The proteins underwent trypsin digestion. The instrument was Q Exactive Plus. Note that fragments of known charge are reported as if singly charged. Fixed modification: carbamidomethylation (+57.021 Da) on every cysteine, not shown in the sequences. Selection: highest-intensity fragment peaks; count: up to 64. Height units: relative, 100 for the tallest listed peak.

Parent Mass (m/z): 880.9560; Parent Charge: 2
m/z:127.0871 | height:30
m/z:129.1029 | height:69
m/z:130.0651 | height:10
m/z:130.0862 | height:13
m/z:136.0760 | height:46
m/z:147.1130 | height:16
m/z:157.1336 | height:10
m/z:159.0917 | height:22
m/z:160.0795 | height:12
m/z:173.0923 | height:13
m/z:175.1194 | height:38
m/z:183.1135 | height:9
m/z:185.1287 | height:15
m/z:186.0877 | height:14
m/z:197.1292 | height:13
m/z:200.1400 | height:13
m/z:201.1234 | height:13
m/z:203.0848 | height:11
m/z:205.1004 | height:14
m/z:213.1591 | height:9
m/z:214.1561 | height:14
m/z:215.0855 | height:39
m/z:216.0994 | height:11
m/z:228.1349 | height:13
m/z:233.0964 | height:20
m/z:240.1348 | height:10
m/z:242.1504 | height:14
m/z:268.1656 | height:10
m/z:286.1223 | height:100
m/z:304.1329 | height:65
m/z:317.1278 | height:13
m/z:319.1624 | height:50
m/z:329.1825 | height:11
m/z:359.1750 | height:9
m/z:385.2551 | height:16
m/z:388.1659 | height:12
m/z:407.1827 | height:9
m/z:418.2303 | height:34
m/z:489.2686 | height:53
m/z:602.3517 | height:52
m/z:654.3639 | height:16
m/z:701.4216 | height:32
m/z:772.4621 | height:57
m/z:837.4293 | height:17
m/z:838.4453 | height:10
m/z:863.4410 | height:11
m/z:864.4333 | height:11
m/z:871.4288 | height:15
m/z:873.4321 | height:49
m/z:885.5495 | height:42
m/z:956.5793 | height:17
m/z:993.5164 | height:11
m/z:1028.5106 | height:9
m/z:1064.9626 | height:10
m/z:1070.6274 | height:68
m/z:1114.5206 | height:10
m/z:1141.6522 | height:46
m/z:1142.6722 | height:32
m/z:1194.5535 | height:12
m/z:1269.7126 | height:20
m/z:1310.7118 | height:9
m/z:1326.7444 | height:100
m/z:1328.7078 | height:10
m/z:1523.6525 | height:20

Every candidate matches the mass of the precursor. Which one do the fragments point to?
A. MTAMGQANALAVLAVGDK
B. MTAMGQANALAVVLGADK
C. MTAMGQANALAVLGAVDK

A, which is MTAMGQANALAVLAVGDK. The b and y ion matches total 15 for A, 12 for B and 13 for C.

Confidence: 99%
Marked peaks:
| m/z | ion |
|---|---|
| 1326.7444 | y14 |
| 286.1223 | b3-H2O |
| 129.1029 | y1-H2O |
| 1070.6274 | y11 |
| 304.1329 | b3 |
| 772.4621 | y8 |
| 489.2686 | y5 |
| 602.3517 | y6 |
| 319.1624 | y3 |
| 1141.6522 | y12 |
| 885.5495 | y9 |
| 215.0855 | b2-H2O |
| 418.2303 | y4 |
| 701.4216 | y7 |
| 1142.6722 | y12 M+1 |
| 1269.7126 | y13 |
| 233.0964 | b2 |
| 956.5793 | y10 |
| 147.1130 | y1 |
| 185.1287 | internal AL |
| 186.0877 | internal GQ |
| 205.1004 | a2 |
| 130.0862 | y1-NH3 |
| 228.1349 | internal AVG |
| 317.1278 | internal MGQ |
| 173.0923 | internal TA |
| 388.1659 | internal AMGQ |
| 203.0848 | internal AM |
| 157.1336 | internal AL-CO |
| 213.1591 | internal VL |